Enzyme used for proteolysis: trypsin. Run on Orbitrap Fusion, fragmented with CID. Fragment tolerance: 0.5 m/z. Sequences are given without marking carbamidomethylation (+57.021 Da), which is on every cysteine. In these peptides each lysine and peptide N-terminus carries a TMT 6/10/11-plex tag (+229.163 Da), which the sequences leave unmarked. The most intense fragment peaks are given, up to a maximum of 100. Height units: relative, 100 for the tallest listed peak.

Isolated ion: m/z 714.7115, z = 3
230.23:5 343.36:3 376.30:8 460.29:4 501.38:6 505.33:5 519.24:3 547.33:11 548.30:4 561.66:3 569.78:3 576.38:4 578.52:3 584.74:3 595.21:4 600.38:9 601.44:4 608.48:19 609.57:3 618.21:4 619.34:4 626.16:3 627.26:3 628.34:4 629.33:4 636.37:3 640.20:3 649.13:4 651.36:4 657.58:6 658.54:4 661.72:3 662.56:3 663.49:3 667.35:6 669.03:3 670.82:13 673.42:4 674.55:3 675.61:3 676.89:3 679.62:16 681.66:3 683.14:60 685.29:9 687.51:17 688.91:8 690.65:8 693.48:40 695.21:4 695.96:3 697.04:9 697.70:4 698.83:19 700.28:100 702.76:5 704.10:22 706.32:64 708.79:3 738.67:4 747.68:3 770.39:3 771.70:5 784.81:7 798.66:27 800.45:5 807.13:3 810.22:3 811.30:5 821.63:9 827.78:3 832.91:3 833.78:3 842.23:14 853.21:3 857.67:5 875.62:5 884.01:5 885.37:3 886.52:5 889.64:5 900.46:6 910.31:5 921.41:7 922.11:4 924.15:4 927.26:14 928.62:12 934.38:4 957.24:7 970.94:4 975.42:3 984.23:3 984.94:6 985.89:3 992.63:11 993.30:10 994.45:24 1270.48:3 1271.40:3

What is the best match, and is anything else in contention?
AAEVVASAMRPGPESPSTR
Certainty: 0.99
Runners-up: none close

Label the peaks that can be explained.
460.29 y4, 501.38 b3, 547.33 y5, 548.30 y5 isotope, 600.38 b4, 601.44 b4 isotope, 685.29 b12^2+, 770.39 b6, 798.66 b14^2+, 821.63 y16^2+, 842.23 b15^2+, 857.67 b7, 927.26 y9, 928.62 b8

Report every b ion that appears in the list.
b3, b4, b6, b7, b8, b12, b14 and b15.

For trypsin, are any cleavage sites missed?
Missed cleavages: none.

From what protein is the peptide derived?
Isoform 2 of AP-4 complex accessory subunit Tepsin (TEPSIN, Q96N21-2), residues 37 to 55.

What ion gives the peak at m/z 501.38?
m/z 501.38 is identified as b3, representing the first 3 residues (AAE), charge 1+.